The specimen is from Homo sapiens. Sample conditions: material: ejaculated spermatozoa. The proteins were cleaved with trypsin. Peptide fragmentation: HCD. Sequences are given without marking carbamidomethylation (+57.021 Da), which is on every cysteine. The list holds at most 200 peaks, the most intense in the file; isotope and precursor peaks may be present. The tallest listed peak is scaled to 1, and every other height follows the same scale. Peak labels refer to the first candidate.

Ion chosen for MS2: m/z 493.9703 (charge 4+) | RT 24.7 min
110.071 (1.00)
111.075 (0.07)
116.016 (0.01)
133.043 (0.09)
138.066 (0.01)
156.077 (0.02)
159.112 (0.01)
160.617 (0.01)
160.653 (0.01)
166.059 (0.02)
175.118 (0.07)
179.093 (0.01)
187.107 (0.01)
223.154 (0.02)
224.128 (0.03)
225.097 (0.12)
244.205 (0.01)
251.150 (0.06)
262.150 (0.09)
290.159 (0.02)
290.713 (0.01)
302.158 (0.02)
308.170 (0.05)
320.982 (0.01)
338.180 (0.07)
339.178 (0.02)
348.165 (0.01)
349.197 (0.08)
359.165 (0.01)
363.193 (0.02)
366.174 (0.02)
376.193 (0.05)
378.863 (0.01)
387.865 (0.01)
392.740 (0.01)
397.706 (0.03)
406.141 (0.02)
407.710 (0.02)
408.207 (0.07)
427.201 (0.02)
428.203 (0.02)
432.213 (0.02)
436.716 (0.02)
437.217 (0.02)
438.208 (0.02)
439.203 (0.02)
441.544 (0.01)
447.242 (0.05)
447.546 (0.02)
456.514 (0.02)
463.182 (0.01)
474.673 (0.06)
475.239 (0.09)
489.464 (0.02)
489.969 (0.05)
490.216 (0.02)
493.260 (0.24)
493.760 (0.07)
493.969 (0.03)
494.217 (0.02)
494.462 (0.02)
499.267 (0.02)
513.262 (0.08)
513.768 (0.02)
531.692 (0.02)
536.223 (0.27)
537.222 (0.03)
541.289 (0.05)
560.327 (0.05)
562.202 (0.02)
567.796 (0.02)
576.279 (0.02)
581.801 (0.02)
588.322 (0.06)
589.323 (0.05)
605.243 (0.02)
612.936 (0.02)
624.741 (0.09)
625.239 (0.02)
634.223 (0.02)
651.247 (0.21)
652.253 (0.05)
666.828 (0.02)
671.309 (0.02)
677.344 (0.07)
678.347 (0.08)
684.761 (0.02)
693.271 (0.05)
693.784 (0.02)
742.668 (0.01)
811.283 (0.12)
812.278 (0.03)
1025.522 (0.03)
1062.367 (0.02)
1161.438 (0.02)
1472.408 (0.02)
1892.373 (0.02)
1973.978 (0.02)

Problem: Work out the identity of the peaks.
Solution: y1 175.12, y2 262.15, y3 376.19, y4 536.22, y5 651.25, y6 811.28, y6(2+) 406.14, y7(2+) 474.67, y8 1062.37, y8(2+) 531.69, y9 1161.44, y10(2+) 624.74, y11(2+) 693.27, b2 225.10, b3 338.18, b4 475.24, b5 588.32, b6(2+) 363.19, b9 1025.52, b9(2+) 513.26, b10(2+) 581.80, b11(3+) 441.54, y3-NH3 359.17, y5-NH3 634.22, y11-NH3(2+) 684.76, b7-H2O(2+) 397.71, b8-H2O(2+) 447.24, a5 560.33, prec-H2O(4+) 489.46, prec(4+) 493.97, int SV-CO 159.11, int SV 187.11, int LH-CO 223.15, int LH 251.15, int HSVN 438.21, imm H 110.07, imm C(cam) 133.04, imm H 13C 111.08, prec(4+) 13C 494.22, b9(2+) 13C 513.77, y4 13C 537.22, y10(2+) 13C 625.24, y5 13C 652.25

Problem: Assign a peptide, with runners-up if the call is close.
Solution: HSLHLHSVNHCN[+0.9840]CNSR (confidence 0.99)

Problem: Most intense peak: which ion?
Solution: You are looking at imm H at m/z 110.071, which corresponds to the immonium ion of histidine.

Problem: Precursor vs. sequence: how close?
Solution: Theoretical m/z 493.9708; mass error -1.0 ppm.

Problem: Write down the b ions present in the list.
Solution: b2, b3, b4, b5, b6, b9, b10 and b11.

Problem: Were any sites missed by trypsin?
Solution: None.